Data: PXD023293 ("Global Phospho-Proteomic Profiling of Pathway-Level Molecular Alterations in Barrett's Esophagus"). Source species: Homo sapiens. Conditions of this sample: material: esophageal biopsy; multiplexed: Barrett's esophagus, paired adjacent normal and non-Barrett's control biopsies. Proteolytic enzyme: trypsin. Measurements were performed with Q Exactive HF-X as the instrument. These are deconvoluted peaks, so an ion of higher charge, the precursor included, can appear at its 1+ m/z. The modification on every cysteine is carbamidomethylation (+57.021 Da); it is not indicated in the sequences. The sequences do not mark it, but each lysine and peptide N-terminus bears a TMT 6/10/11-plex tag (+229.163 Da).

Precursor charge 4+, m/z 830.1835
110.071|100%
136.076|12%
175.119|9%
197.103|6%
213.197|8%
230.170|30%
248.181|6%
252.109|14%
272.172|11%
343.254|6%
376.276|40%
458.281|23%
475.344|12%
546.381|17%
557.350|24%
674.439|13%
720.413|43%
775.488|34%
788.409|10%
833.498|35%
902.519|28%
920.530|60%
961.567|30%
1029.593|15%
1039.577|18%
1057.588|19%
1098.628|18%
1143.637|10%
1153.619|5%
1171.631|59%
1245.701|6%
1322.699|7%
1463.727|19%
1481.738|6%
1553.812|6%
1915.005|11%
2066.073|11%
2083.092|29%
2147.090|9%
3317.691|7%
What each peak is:
376.28 y1
475.34 y2
546.38 y3
674.44 y4
775.49 y5
961.57 y6
1098.63 y7
1245.70 y8
2147.09 y17
343.25 b1
458.28 b2
557.35 b3
720.41 b4
833.50 b5
920.53 b6
1057.59 b7
1171.63 b8
1915.01 y15-CH4SO
2083.09 y17-CH4SO
902.52 b6-H2O
1039.58 b7-H2O
1153.62 b8-H2O
1322.70 b10-NH3
1029.59 a7
1143.64 a8
252.11 int. HN
110.07 imm(H)
136.08 imm(Y)
230.17 intact tag
Proposed sequence: LDVYLSHNPAGTSVQNM(+15.99)FHWTQAVK
Est. probability: 99%
PTMs: oxidation on M17
Molecular formula: C144[13C]8H231N37[15N]2O42S
Calculated mass: 3316.7069 Da
Mass error: -0.6 ppm
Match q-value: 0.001
From protein: Gastric triacylglycerol lipase (LIPF, P07098)
Neutral mass: 3316.705 Da
Order taken from the database: P9-M17